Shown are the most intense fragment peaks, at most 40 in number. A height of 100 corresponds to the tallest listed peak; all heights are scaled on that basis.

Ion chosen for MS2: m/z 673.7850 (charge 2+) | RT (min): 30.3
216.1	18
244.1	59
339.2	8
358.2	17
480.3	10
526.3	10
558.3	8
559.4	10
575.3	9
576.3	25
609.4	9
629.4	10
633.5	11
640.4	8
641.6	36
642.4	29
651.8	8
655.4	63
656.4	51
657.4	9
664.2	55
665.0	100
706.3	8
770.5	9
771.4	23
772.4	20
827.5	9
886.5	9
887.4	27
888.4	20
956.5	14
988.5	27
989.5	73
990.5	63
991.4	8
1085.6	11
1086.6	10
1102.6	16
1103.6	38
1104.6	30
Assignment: M(+15.99)NEEM(+15.99)AEYGLK - 0.99
Modifications: oxidation on M1 and oxidation on M5
Elemental formula: C55H87N13O22S2
Error: +1.8 ppm
Explained intensity: 23%
Backbone bonds with an ion: 5 of 10
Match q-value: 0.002
Organism: Clostridioides difficile
Measured neutral mass: 1345.555 Da
Assigned peaks: 480.3: y4+, 609.4: y5+, 827.5: y7+, 956.5: y8+, 1085.6: y9+, 244.1: b2-H2O+, 665.0: precursor-H2O++, 1086.6: y9+ M+1

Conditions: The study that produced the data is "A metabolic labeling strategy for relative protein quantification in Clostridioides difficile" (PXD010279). The sample material stems from Clostridioides difficile 630. Digest: trypsin. These are CID spectra acquired on LTQ Orbitrap Velos. Expect fragment mass errors of up to 0.5 m/z.